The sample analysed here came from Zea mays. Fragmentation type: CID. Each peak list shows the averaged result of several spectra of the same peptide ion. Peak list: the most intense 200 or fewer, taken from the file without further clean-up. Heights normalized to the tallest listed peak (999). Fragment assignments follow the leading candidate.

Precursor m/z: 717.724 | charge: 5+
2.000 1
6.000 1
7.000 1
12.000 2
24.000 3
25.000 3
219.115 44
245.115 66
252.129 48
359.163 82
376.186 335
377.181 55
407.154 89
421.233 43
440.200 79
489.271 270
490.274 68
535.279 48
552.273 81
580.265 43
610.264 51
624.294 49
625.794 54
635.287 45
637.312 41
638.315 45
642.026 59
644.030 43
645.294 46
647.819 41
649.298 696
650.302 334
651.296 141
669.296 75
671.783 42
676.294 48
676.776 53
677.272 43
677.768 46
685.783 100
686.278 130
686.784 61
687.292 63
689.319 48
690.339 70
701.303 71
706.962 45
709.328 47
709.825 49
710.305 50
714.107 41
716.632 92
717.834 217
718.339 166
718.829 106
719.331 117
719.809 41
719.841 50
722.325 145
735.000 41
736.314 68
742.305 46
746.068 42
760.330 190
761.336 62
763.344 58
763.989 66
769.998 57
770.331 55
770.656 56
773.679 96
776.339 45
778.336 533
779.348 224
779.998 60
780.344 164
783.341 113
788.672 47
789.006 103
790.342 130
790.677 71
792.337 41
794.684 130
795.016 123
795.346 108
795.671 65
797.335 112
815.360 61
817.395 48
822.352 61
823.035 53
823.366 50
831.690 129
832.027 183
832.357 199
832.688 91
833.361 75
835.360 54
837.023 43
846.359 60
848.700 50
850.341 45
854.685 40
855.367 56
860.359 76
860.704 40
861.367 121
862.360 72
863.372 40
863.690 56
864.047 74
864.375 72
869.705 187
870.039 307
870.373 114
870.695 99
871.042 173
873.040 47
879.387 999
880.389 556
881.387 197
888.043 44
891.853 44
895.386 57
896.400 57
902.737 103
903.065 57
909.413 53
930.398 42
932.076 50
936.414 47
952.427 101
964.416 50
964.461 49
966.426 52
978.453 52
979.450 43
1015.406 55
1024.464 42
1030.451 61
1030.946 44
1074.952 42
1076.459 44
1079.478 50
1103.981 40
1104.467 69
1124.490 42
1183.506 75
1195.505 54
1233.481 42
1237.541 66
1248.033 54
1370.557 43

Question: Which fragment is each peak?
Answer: 376.186 -> y4, 489.271 -> y5 +I, 649.298 -> y6 +C[+57.0215], 778.336 -> y7 +E, 879.387 -> y8 +T, 440.200 -> y8^2, 978.453 -> y9 +V, 763.344 -> y14^2, 219.115 -> b2 +AF, 580.265 -> b5 +FDV, 359.163 -> b6^2 +H, 1233.481 -> b11, 1370.557 -> b12 +H, 685.783 -> b12^2, 909.413 -> b17^2, 1030.451 -> b19^2 +LE, 687.292 -> b19^3, 1103.981 -> b20^2 +M[+15.9949], 736.314 -> b20^3, 769.998 -> b21^3 +T, 789.006 -> b22^3 +G, 831.690 -> b23^3 +Q, 869.705 -> b24^3 +N, 902.737 -> b25^3 +V, 936.414 -> b26^3 +T, 245.115 -> y2-NH3, 760.330 -> y7-H2O, 861.367 -> y8-H2O, 862.360 -> y8-NH3, 676.776 -> b12-H2O^2, 552.273 -> a5, 714.107 -> precursor-H2O^5, 1195.505 -> precursor^3, 490.274 -> y5 13C, 650.302 -> y6 13C, 651.296 -> y6 13C2, 677.272 -> b12-H2O^2 13C, 677.768 -> b12-H2O^2 13C2, 686.278 -> b12^2 13C, 686.784 -> b12^2 13C2, 761.336 -> y7-H2O 13C, 770.331 -> b21^3 13C, 770.656 -> b21^3 13C2, 779.348 -> y7 13C, 780.344 -> y7 13C2, 832.027 -> b23^3 13C, 832.357 -> b23^3 13C2, 832.688 -> b23^3 13C3, 863.372 -> y8-NH3 13C, 870.039 -> b24^3 13C, 870.373 -> b24^3 13C2, 870.695 -> b24^3 13C3, 880.389 -> y8 13C, 881.387 -> y8 13C2, 903.065 -> b25^3 13C, 979.450 -> y9 13C, 1030.946 -> b19^2 13C, 1104.467 -> b20^2 13C

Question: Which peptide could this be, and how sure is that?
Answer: AFFDVHDQEGSHPGGVHLEM[+15.9949]TGQNVTEC[+57.0215]IGGSR
Reliability: almost certain, 99%
Other possibilities: none

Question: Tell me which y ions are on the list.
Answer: y4, y5, y6, y7, y8, y9 and y14.

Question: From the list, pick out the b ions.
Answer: b2, b5, b6, b11, b12, b17, b19, b20, b21, b22, b23, b24, b25 and b26.

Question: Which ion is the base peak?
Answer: The ion observed at m/z 879.387 is y8. It represents the last 8 residues (TECIGGSR), charge 1+.